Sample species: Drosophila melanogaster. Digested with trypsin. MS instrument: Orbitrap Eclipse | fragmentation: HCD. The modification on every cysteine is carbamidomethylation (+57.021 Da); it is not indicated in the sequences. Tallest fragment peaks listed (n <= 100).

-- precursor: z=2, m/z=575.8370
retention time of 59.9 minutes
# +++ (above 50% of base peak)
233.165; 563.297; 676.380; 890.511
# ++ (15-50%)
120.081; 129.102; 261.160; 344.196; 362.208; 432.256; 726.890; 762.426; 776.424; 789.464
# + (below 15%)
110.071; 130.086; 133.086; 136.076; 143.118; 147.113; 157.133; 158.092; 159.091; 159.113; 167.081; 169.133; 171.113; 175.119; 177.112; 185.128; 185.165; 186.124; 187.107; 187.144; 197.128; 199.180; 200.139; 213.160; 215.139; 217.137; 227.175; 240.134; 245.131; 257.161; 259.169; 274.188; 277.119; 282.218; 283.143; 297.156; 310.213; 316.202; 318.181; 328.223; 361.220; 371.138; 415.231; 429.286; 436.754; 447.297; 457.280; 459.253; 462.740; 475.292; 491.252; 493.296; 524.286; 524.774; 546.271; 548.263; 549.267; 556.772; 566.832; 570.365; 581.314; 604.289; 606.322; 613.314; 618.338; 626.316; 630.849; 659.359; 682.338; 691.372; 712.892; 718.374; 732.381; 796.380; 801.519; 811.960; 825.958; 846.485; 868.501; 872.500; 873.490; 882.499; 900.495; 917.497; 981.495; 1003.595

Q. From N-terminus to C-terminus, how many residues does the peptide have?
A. The peptide is 10 residues long.

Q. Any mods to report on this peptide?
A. No, nothing to report.

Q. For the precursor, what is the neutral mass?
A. Computed: 1149.659 Da. Method: (m/z − 1.00728) × 2.

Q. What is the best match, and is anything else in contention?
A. {"FLTLLMASVR": "99%"}

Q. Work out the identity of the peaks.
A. y8 (890.51); y6 (676.38); a2 (233.17); y5 (563.30); immonium F (120.08); y7 (789.46); b2 (261.16); y4 (432.26); b3-H2O (344.20); b3 (362.21); LT-CO internal (187.14); LT internal (215.14); y1 (175.12); y9 (1003.60); b4-H2O (457.28); y3 (361.22); LTL internal (328.22); LTL-H2O internal (310.21); LM-CO internal (217.14); LT-H2O internal (197.13); y9-H2O++ (493.30); b4 (475.29); y8-H2O++ (436.75); y8-H2O (872.50); p-H2O++ (566.83); LL internal (227.18); LL-CO internal (199.18); y5-NH3 (546.27); b5-H2O (570.37); y2 (274.19); SV internal (187.11); a4 (447.30); y4-NH3 (415.23); y8-NH3 (873.49); y2-NH3 (257.16); y1-NH3 (158.09); LM internal (245.13); SV-CO internal (159.11); y6-NH3 (659.36)

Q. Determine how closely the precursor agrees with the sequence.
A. +1.3 ppm, based on a calculated m/z of 575.8363.

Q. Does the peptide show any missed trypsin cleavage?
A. Count: 0.

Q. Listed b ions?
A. b2, b3 and b4.

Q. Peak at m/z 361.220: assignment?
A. The ion y3 accounts for m/z 361.220: the last 3 residues (SVR), charge 1+.